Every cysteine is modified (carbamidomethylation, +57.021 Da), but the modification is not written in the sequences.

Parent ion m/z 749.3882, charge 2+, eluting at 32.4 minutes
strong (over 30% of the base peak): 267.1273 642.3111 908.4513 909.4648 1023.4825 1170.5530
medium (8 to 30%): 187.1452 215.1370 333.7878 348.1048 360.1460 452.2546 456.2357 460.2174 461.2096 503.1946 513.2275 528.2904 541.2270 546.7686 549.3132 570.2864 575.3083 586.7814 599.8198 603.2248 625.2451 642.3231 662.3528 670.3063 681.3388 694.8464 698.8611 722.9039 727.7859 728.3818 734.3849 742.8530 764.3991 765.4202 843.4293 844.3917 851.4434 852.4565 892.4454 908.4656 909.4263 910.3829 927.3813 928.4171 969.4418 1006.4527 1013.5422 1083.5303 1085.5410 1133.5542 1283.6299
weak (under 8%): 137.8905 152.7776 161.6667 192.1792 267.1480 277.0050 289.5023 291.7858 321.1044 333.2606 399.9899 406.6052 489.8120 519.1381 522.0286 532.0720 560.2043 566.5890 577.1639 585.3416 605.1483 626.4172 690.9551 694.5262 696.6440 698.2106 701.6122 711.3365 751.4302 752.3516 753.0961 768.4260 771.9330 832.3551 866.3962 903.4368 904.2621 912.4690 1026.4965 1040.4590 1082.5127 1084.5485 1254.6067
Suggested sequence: TLIFDGSTNPAHPK (99%)
PTMs: none
Formula: C67H104N18O21
Theoretical neutral mass: 1496.7623 Da
Mass error: -0.3 ppm
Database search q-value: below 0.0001
Source protein: [Pyruvate dehydrogenase (acetyl-transferring)] kinase isozyme 2, mitochondrial (PDK2, Q15119)
Residues: 173-186
Precursor neutral mass: 1496.762 Da
Cleavage: one end was not made by the enzyme
Residues the ladder does not order: T8-N9, A11-H12, P13-K14
Peak labels:
187.1452 → a2
215.1370 → b2
452.2546 → y4
549.3132 → y5
642.3231 → y12^2
698.8611 → y13^2
734.3849 → b7
764.3991 → y7
851.4434 → y8
908.4656 → y9
1006.4527 → y10-NH3
1023.4825 → y10
1170.5530 → y11
1254.6067 → b12
1283.6299 → y12

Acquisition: The origin of the sample is Homo sapiens. Sample details: material: esophagogastric junction tissue. The protein sample was treated with trypsin for digestion. Acquisition instrument: autoflex.